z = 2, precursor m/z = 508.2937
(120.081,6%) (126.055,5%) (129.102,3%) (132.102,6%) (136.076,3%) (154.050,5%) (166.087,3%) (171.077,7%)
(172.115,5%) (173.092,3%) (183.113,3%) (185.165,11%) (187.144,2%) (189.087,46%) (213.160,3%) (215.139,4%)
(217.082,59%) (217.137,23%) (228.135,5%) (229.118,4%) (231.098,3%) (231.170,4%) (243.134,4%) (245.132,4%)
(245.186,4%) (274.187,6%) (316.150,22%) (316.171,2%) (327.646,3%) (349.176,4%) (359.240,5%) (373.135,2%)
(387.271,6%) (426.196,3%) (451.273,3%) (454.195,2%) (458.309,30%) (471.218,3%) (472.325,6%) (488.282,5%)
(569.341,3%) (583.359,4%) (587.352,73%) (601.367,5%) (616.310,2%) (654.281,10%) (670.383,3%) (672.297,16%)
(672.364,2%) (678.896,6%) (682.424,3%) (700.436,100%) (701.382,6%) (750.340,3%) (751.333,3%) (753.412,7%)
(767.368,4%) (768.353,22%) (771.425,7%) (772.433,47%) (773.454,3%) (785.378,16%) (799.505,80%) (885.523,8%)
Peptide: SEVLEAIRV - 0.99
Chemical formula: C44H78N12O15; Theoretical neutral mass: 1014.5710 Da; Precursor mass error: +1.9 ppm; Explained intensity: 60%; Backbone bonds with an ion: 6 of 8; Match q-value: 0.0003; From protein: Mitotic interactor and substrate of PLK1 (MISP, Q8IVT2); Organism: Homo sapiens; Measured neutral mass: 1014.573 Da; Stretches of unproven order: S1-E2, R8-V9
Fragment annotation: 700.44 is y6; 799.51 is y7; 587.35 is y5; 217.08 is b2; 189.09 is a2; 458.31 is y4; 316.15 is b3; 185.17 is internal VL-CO; 274.19 is y2; 387.27 is y3; 215.14 is internal LE-CO; 243.13 is internal LE; 229.12 is internal EV; 213.16 is internal VL; 569.34 is y5-H2O; 682.42 is y6-H2O
Looks chimeric with: MLANDIARL, charge 2, m/z 508.78; its peaks: 132.10 is y1; 245.13 is b2; 316.17 is b3; 359.24 is y3; 472.33 is y4; 772.43 is y7

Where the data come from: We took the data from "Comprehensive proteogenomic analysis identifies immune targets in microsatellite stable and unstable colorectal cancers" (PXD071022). Sampled organism(s): Homo sapiens. HLA class I immunopeptidomics of primary colorectal tumours was combined with matched RNA-seq. The aim was to find tumour-associated and aberrantly expressed tumour-specific antigens, and to test whether microsatellite-stable tumours are antigen poor compared with microsatellite-unstable ones. Each tumour gave one immunoprecipitation, injected twice. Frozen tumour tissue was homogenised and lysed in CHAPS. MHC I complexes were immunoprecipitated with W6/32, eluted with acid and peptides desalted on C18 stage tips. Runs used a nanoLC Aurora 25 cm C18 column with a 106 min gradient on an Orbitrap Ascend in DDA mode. Experimental condition: material: primary tumor tissue (large intestine); clinical group: mucinous adenocarcinoma; extract: HLA class I peptides (W6/32 immunoprecipitation). No digest: the peptides were measured without adding a protease. Data acquired on Orbitrap Ascend.